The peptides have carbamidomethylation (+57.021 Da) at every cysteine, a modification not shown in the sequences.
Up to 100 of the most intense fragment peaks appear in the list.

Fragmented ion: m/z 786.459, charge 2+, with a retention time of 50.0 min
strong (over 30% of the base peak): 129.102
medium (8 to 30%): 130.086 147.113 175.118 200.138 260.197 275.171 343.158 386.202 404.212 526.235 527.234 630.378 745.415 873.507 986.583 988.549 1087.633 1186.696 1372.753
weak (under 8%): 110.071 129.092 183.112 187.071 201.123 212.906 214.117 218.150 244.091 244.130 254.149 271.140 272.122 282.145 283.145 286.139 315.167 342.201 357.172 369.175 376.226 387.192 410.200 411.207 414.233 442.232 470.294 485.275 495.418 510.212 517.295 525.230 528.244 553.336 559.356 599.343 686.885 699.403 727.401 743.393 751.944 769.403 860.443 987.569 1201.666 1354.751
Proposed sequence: AKGEVTIKDLIEGAK
Estimated confidence: very likely, 90%
Other candidates: n/a
Molecular formula: C69H122N18O23 | Monoisotopic mass: 1570.8930 Da | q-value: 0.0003 | Neutral mass: 1570.903 Da | Residues the ladder does not order: A1-K2, G3-E4
Identified fragments: y1-H2O+ (129.10), y10+ (1087.63), y1+ (147.11), y3+ (275.17), y8+ (873.51), y7+ (745.42), y4+ (404.21), y11+ (1186.70), b2+ (200.14), b4+ (386.20), y1-NH3+ (130.09), y13+ (1372.75), y6+ (630.38), y9+ (986.58), b2-NH3+ (183.11), y2+ (218.15), b4-NH3+ (369.18), y13++ (686.89), int. GE (187.07), y7-H2O+ (727.40), y2-NH3+ (201.12), y5+ (517.30), int. GEV (286.14), int. KGE (315.17), int. KGEV (414.23), b7+ (699.40), b13+ (1354.75), int. IKDL (470.29), y4-NH3+ (387.19), int. DLI (342.20), int. KD (244.13), b5+ (485.28)

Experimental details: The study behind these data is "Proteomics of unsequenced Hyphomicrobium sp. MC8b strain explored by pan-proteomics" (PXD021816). organism=Hyphomicrobium sp. MC8b. Sample conditions: strain: MC8b; material: cells; medium: mineral minimal medium; time: exponential phase; genome: PRJEB40967. Proteins were digested with trypsin. The data come from Q Exactive HF.